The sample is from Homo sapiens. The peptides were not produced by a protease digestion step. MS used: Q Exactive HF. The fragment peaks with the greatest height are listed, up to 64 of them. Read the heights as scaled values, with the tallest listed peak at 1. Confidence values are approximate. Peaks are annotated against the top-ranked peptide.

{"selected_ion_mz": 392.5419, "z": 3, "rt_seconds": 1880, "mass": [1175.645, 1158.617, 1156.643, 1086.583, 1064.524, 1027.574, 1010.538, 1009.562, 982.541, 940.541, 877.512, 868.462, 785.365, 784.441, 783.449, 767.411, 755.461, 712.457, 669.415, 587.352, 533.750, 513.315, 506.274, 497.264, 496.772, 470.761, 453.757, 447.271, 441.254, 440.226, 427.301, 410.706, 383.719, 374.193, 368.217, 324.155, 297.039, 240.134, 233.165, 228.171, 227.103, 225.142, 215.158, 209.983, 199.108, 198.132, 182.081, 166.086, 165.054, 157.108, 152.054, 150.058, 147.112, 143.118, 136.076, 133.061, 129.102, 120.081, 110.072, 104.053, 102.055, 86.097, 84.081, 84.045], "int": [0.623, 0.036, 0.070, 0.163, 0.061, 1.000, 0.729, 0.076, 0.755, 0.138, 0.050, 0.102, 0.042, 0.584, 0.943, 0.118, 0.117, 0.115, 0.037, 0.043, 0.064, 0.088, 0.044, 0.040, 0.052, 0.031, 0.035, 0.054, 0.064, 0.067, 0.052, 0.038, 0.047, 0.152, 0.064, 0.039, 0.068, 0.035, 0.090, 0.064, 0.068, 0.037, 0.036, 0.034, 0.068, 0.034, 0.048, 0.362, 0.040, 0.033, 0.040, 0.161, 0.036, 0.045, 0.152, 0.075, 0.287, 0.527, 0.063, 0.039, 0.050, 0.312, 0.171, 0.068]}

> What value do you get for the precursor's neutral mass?
Taking the proton mass 1.00728 off the m/z and then multiplying by 3 gives 1174.604 Da.

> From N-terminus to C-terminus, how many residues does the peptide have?
It contains 9 residues.

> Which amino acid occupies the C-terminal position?
Phenylalanine, F.

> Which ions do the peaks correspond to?
166.086 y1 +F
513.315 b4
669.415 b5 +R
784.441 b6 +D
441.254 b7++ +P
1010.538 b8 +E
767.411 b6-NH3
383.719 b6-H2O++
496.772 b8-H2O++
497.264 b8-NH3++
982.541 a8
84.045 immonium E-H2O
84.081 immonium K-NH3
86.097 immonium L/I
102.055 immonium E
120.081 immonium F

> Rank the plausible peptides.
- RLKDRDPEF, 90%

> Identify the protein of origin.
Nucleolar complex protein 2 homolog (NOC2L, Q9Y3T9), residues 75 to 83.

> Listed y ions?
y1.

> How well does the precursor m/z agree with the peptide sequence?
The calculated m/z comes out at 392.5438, for an error of -4.8 ppm.

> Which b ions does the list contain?
b4, b5, b6, b7 and b8.